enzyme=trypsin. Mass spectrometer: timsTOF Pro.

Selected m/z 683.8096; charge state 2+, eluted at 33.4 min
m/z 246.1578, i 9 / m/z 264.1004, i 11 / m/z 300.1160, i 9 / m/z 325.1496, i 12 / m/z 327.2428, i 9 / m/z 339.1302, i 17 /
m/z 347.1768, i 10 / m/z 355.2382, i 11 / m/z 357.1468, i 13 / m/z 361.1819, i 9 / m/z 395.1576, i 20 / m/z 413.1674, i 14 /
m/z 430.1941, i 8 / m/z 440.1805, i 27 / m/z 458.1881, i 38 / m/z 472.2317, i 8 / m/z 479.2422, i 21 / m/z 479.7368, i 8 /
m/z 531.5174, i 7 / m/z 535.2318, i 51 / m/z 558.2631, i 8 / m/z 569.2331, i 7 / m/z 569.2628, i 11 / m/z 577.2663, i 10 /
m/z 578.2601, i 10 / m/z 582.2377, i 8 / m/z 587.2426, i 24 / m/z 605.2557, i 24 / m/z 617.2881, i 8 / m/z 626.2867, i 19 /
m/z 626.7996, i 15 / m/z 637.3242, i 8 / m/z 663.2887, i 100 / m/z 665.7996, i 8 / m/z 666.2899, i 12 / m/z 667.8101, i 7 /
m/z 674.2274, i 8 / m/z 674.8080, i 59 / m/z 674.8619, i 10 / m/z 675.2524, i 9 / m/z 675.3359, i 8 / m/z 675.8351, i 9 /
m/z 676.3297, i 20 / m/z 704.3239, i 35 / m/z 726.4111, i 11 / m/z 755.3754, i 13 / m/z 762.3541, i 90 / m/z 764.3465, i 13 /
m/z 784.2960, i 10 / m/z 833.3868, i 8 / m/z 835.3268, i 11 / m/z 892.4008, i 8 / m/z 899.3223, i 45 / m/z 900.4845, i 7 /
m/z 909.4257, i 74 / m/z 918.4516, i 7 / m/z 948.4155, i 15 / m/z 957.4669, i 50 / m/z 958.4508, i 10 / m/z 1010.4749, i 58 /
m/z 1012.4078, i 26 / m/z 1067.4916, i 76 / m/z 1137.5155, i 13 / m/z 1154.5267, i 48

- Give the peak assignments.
  y2 246.1578
b3 300.1160
b4-18 339.1302
b4 357.1468
y3 361.1819
a5 430.1941
b5-18 440.1805
b5 458.1881
y4 535.2318
y10-17^2 569.2628
b6-18 587.2426
b6 605.2557
y11-18^2 617.2881
y11^2 626.2867
y5 663.2887
precursor-18^2 674.8080
a7 676.3297
b7 704.3239
y6 762.3541
y7-17 892.4008
y7 909.4257
y8 1010.4749
y9 1067.4916
y10-17 1137.5155
y10 1154.5267

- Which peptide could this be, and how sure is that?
  1. DPSGTFVQC(pam)DAR | 99%